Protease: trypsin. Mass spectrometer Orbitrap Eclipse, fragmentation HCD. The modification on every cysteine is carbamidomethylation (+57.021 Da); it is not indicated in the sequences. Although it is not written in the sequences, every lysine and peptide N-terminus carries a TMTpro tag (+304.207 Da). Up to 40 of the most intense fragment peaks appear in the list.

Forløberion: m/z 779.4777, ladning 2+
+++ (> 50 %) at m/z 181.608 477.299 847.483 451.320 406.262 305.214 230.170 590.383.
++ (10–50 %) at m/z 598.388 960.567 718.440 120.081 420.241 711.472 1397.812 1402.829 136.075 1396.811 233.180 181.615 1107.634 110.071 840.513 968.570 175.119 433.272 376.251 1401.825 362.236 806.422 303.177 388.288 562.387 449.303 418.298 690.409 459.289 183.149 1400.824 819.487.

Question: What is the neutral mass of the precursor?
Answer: 1556.941 Da, calculated as (m/z − 1.00728) × 2.

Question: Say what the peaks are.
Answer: 451.320 y1 +K | 598.388 y2 +F | 968.570 y6 | 406.262 b1 +T | 477.299 b2 +A | 590.383 b3 +L | 960.567 b7 | 1107.634 b8 +F | 459.289 b2-H2O | 449.303 a2 | 562.387 a3 | 120.081 imm. F | 305.214 intact tag

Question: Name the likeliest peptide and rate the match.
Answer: {"TALDLAAFK": "95%"}

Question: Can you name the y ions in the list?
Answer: y1, y2 and y6.

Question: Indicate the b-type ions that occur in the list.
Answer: b1, b2, b3, b7 and b8.

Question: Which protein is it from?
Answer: Serine/threonine-protein phosphatase 6 regulatory ankyrin repeat subunit B (ANKRD44, Q8N8A2), residues 602 to 610.